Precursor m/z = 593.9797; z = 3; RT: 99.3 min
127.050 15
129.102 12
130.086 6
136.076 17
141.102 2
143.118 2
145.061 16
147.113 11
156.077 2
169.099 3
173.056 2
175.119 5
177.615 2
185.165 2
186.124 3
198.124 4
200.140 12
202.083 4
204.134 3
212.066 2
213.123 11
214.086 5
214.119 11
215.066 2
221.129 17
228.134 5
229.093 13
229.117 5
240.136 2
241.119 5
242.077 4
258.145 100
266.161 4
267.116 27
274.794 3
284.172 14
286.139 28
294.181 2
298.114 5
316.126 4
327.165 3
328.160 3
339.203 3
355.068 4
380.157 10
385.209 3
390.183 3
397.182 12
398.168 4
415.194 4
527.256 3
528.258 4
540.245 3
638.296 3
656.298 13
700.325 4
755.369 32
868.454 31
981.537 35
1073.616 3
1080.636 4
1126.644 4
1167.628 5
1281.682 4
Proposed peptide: [+57.0215]-DLVNNSVLLVENEHK (0.80); alternatively D[+57.0215]LVNNSVLLVENEHK (0.05)
The doubt is over which residue is modified.
Source protein: ATP-dependent protease ATPase subunit HslU (hslU, O25254)
Ion assignments for the leading candidate:
129.102 y1-H2O
130.086 y1-NH3
145.061 a1
147.113 y1
173.056 b1
186.124 internal VN-CO
202.083 internal NS
214.119 internal VN
229.093 internal NN
229.117 internal VE
258.145 a2
266.161 y2-H2O
284.172 y2
286.139 b2
298.114 internal NNS-H2O
316.126 internal NNS
328.160 internal VNN
385.209 b3
415.194 internal VNNS
527.256 y4
638.296 y5-H2O
656.298 y5
700.325 b6
755.369 y6
868.454 y7
981.537 y8
1167.628 y10
1281.682 y11

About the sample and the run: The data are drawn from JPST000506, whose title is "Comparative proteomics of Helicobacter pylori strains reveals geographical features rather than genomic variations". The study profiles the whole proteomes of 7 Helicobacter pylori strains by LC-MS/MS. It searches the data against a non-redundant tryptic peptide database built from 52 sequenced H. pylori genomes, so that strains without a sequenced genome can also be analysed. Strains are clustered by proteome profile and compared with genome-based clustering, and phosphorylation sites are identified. Sample details: organism: Helicobacter pylori. The protease used was trypsin.